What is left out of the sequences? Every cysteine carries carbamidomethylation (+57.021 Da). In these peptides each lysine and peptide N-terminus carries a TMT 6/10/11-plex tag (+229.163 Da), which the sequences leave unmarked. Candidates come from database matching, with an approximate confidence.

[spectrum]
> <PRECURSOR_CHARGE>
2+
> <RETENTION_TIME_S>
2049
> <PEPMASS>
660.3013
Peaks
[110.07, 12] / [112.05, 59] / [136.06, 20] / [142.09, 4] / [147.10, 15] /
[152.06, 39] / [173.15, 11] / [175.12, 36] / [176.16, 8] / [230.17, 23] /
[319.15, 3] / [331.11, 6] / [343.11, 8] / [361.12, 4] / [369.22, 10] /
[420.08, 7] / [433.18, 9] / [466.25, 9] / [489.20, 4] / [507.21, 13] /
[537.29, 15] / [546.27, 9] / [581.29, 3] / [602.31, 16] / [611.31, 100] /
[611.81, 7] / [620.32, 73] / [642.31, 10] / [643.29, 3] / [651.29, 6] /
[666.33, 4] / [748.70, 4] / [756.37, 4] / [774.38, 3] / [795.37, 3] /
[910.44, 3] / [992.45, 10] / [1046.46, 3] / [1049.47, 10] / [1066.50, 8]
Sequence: S[Phospho]QEEAPGHR
Reliability: 0.99
Runners-up: none found
Calculated monoisotopic mass: 1318.5870 Da
Precursor error: +0.8 ppm
Cleavages seen: 5 of 8
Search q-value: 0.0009
Organism: Mus musculus
Neutral mass: 1318.588 Da
Residues whose order the peaks leave open: S1-Q2, P6-H8
Annotated peaks:
ion	m/z
p-98^2	611.31
y1	175.12
intact tag	230.17
y5	537.29
b2-18	507.21
H immonium	110.07
y4	466.25
p-18^2	651.29
b5-98	756.37
y6	666.33
y7	795.37
b7-98	910.44

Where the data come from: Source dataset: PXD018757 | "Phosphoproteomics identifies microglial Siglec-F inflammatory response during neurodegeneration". organism=Mus musculus. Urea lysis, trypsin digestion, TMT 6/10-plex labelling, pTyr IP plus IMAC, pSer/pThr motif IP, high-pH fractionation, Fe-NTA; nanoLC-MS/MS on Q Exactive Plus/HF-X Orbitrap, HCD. Sample conditions: method: TMT labelled, phosphopeptide enrichment, LC-MS/MS. Digestion protease: trypsin. Which fragmentation method? HCD.